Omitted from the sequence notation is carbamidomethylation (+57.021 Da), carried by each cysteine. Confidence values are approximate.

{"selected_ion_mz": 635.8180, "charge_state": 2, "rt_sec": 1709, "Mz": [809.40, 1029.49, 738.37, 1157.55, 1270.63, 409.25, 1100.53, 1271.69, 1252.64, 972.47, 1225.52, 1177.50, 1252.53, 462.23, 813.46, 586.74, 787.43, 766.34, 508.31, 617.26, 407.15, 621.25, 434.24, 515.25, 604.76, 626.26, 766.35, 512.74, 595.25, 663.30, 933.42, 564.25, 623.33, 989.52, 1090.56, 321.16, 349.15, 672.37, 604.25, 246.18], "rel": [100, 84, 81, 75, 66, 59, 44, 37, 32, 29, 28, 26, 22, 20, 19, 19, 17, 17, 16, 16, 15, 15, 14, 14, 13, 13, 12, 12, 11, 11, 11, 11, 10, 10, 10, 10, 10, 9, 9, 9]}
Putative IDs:
1. LGAGYADDVYVK	confident
Formula: C58H87N13O19; Theoretical neutral mass: 1269.6241 Da; Precursor mass error: -2.1 ppm; Matched intensity: 62%; Bonds covered: 10 of 11; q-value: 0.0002; Source protein: Alanine dehydrogenase (CCNA_03689, A0A0H3CC84); Position in protein: 41-52; Stretches of unproven order: V11-K12
Interpreted peaks: y2 at 246.18, internal GAGY at 349.15, internal GYAD at 407.15, y3 at 409.25, a5 at 434.24, b5 at 462.23, y4 at 508.31, y9(2+) at 515.25, y5 at 623.33, y6 at 738.37, y7 at 809.40, y8 at 972.47, y9 at 1029.49, y10 at 1100.53, y11 at 1157.55, p at 1270.63

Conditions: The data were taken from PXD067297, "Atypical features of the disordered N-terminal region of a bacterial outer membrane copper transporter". The sample comes from Caulobacter vibrioides NA1000. Recorded for this sample: strain: NA1000; medium: PYE. Proteolysis: trypsin. MS instrument: timsTOF Pro.